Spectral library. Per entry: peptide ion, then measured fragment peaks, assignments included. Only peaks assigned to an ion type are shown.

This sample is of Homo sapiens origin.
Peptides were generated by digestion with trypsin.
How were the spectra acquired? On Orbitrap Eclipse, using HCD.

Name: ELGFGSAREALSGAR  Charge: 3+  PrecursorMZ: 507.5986
120.080  46.8 = immonium F; 175.119  6.3 = y1+; 177.102  15.5 = int GF-CO; 205.098  3.6 = int GF; 215.139  31.0 = a2+; 225.123  13.9 = b2-H2O+; 243.134  4.5 = b2+; 303.177  8.4 = y3+;
390.211  7.5 = y4+; 465.758  4.8 = y9++; 503.290  6.5 = y5+; 509.278  11.7 = y10++; 528.785  9.0 = y11-H2O++; 537.788  100.0 = y11++; 611.322  9.5 = y12++; 630.826  4.8 = y13-H2O++;
639.834  96.5 = y13++; 1000.494  4.6 = b10-H2O+
How sure: 0.99

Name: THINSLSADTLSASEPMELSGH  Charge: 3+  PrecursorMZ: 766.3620
110.071  5.8 = immonium H; 156.076  13.1 = y1+; 199.071  6.1 = int DT-H2O; 213.099  8.9 = y2+; 217.081  7.3 = int DT; 239.114  14.7 = b2+; 274.103  5.0 = int SAD; 300.131  22.4 = y3+;
352.199  6.8 = b3+; 358.144  10.3 = int EPM; 385.680  20.3 = y7++; 413.218  12.4 = y4+; 466.238  6.2 = b4+; 470.231  9.1 = b9++; 511.749  11.8 = b10-H2O++; 520.757  26.9 = b10++;
542.259  7.4 = y5+; 568.295  9.8 = b11-H2O++; 611.815  8.7 = b12-H2O++; 615.282  5.0 = int PMELSG; 620.818  7.0 = b12++; 648.347  10.8 = b6-H2O+; 666.360  19.8 = b6+; 673.300  4.9 = y6+;
735.380  8.1 = b7-H2O+; 753.387  15.4 = b7+; 770.354  100.0 = y7+; 806.414  8.8 = b8-H2O+; 807.413  11.2 = b8-NH3+; 824.425  17.1 = b8+; 881.392  9.7 = y8-H2O+; 899.399  7.6 = y8+;
916.429  9.1 = y18++; 939.455  27.6 = b9+; 986.429  39.0 = y9+; 1022.495  30.5 = b10-H2O+; 1040.503  36.9 = b10+; 1057.475  18.9 = y10+; 1135.580  7.8 = b11-H2O+; 1136.564  7.1 = b11-NH3+;
1144.498  34.1 = y11+; 1153.588  9.4 = b11+; 1222.614  6.4 = b12-H2O+; 1223.604  7.4 = b12-NH3+
How sure: 0.99

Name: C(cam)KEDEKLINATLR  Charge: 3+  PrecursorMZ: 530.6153
175.119  11.3 = y1+; 240.134  9.5 = int KE-H2O; 258.144  9.2 = int KE; 271.124  8.7 = b2-H2O+; 272.104  8.2 = b2-NH3+; 289.134  8.9 = b2+; 389.252  14.2 = y3+; 395.676  9.9 = b6++;
443.213  20.2 = b7-H2O++; 452.216  30.2 = b7++; 460.288  26.0 = y4+; 524.613  17.6 = prec-H2O+++; 524.948  19.4 = prec-NH3+++; 533.204  18.8 = b4+; 574.333  100.0 = y5+; 586.835  13.6 = y10++;
642.354  9.9 = y11-H2O++; 642.855  10.1 = y11-H2O++ 13C; 651.359  25.4 = y11++; 662.249  18.3 = b5+; 687.418  70.7 = y6+; 790.340  17.3 = b6+; 800.504  36.8 = y7+; 903.423  8.3 = b7+
How sure: 0.99